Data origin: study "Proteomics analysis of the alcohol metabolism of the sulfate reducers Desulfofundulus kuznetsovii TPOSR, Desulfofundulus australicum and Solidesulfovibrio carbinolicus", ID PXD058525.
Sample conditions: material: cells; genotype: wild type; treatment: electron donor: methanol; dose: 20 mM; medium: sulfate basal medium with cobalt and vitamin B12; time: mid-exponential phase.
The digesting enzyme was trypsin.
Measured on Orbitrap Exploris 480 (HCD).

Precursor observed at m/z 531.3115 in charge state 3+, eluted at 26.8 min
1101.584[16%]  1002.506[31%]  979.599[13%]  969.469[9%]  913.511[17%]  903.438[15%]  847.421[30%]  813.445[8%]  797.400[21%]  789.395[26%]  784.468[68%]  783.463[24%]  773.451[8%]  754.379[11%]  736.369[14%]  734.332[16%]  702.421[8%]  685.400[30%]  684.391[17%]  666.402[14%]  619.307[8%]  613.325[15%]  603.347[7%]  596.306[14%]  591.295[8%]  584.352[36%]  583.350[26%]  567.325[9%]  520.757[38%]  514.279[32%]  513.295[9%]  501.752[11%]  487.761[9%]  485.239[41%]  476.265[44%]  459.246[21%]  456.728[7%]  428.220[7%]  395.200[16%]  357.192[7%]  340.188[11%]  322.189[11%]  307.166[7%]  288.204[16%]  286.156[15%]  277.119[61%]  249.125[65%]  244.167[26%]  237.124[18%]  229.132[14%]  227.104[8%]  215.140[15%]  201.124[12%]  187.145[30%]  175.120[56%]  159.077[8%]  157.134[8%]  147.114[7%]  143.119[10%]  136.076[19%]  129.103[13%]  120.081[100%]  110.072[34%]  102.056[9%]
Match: ARLPEVLTVHPGFR - almost certain, 99%
Modified residues: none
Calculated monoisotopic mass: 1590.8994 Da
Mass error: +8.3 ppm
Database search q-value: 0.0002
Source protein: Phosphate uptake regulator PhoU (C3Y92_08255, A0A4P6HJ59)
Precursor neutral mass: 1590.913 Da
Stretches of unproven order: A1-E5, T8-V9, P11-G12
Assignments: y1 175.120; y2 322.189; y4 476.265; y5 613.325; y5^2+ 307.166; y7 813.445; b5 567.325; b6 666.402; b9 979.599; int. LPE 340.188; imm(E) 102.056; imm(H) 110.072; imm(F) 120.081
Probably mixed in: LAGQRDDFVVLDADVAGGTGTHHFR (5+), giving y3 459.246; y4 596.306; y6 754.379; b8 903.438; y9 969.469; b9 1002.506